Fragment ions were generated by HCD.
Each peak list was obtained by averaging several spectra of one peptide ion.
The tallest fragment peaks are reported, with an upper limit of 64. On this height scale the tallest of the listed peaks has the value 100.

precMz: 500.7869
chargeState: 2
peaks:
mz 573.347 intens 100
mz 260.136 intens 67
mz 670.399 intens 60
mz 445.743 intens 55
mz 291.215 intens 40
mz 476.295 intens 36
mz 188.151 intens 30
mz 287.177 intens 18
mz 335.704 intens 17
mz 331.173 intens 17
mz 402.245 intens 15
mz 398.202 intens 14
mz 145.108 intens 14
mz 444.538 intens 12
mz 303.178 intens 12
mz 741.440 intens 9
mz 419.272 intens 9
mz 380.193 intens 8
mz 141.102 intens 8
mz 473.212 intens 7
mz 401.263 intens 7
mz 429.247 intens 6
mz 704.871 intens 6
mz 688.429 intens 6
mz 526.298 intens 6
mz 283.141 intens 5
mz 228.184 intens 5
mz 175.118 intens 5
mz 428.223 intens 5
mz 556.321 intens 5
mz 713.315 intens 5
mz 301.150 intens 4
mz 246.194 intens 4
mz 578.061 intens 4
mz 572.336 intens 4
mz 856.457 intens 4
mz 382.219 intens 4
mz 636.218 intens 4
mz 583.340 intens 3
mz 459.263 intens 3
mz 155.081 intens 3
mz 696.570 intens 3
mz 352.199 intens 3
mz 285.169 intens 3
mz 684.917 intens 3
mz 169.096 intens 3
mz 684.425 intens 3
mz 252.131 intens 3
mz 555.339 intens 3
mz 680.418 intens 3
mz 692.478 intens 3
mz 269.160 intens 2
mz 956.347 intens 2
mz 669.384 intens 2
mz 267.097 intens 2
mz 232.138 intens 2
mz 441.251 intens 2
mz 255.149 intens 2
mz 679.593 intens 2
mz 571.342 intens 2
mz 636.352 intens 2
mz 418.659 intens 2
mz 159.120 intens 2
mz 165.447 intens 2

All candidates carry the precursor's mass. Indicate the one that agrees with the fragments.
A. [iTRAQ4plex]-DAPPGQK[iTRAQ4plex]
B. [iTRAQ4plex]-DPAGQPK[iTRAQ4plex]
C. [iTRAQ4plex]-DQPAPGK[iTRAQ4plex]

[iTRAQ4plex]-DAPPGQK[iTRAQ4plex], option A.

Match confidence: 99%
Fragment ions:
y1: 291.215
y2: 419.272
y3: 476.295
y4: 573.347
y4++: 287.177
y5: 670.399
y5++: 335.704
y6: 741.440
b1: 260.136
b2: 331.173
b3: 428.223
y2-H2O: 401.263
y2-NH3: 402.245
y3-NH3: 459.263
y4-H2O: 555.339
y4-NH3: 556.321
a2: 303.178
AP-CO internal: 141.102
PG internal: 155.081
AP internal: 169.096
PPG internal: 252.131
PGQ internal: 283.141
PPGQ internal: 380.193
whole tag: 145.108